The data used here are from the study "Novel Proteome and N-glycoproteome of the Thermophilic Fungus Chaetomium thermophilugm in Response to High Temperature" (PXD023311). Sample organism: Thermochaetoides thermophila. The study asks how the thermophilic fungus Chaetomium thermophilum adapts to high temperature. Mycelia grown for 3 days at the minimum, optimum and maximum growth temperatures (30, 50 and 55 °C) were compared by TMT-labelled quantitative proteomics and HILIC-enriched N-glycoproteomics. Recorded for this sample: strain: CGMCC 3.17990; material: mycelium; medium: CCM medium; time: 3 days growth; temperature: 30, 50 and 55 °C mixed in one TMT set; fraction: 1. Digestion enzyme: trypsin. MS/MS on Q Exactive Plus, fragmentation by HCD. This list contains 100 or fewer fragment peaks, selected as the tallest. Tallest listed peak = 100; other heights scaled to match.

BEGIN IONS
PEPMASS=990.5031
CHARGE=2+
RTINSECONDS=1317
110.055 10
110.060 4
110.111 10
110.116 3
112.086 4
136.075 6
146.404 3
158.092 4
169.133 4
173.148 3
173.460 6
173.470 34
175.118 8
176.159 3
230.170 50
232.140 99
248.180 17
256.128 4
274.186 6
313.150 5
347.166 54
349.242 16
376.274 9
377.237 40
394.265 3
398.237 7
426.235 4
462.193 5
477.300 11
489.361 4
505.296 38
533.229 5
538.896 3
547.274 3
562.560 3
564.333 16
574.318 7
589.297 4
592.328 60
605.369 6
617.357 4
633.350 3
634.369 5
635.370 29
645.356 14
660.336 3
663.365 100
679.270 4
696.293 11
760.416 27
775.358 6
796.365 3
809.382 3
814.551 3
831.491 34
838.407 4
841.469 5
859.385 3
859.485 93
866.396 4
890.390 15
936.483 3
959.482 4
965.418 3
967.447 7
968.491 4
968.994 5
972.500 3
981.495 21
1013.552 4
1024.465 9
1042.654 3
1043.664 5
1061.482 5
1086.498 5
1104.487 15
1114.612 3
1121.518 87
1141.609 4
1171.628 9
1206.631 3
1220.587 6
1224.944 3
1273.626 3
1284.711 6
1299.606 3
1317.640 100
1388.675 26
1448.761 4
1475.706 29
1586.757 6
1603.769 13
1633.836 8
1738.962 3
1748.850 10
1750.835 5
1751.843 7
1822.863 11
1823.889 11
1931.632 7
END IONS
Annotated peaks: Imm-R-NH3 112.086 | Imm-Y 136.075 | y1-NH3 158.092 | y1 175.118 | cleaved tag 230.170 | y2 232.140 | internal SAP 256.128 | internal PGTG 313.150 | y3 347.166 | a1 349.242 | b1 377.237 | internal PGTGI 426.235 | y4 462.193 | a2 477.300 | b2 505.296 | y5 533.229 | a3 564.333 | b3-H2O 574.318 | internal PGTGIY 589.297 | b3 592.328 | a4 635.370 | b4-H2O 645.356 | b4 663.365 | y6-NH3 679.270 | y6 696.293 | b5 760.416 | y7 809.382 | a6 831.491 | b6-H2O 841.469 | b6 859.485 | y8 866.396 | y9 967.447 | prec-H2O^2+ 981.495 | b8 1013.552 | y10 1024.465 | y11-NH3 1104.487 | b9 1114.612 | y11 1121.518 | b10 1171.628 | y12 1220.587 | b11 1284.711 | y13 1317.640 | y14 1388.675 | y15 1475.706 | y16 1603.769 | b14 1633.836 | b15 1748.850
Candidates:
1. [+229.1629]-FQSAPVPGTGIYADDGR [secure, 99%]
Modified residues: a TMT 6/10/11-plex tag on the N-terminus
Molecular formula: C85[13C]4H135N22[15N]O28
Calculated mass: 1978.9951 Da
Explained intensity: 79%
Bond coverage: 16 of 16
Precursor neutral mass: 1978.992 Da
Stretches of unproven order: none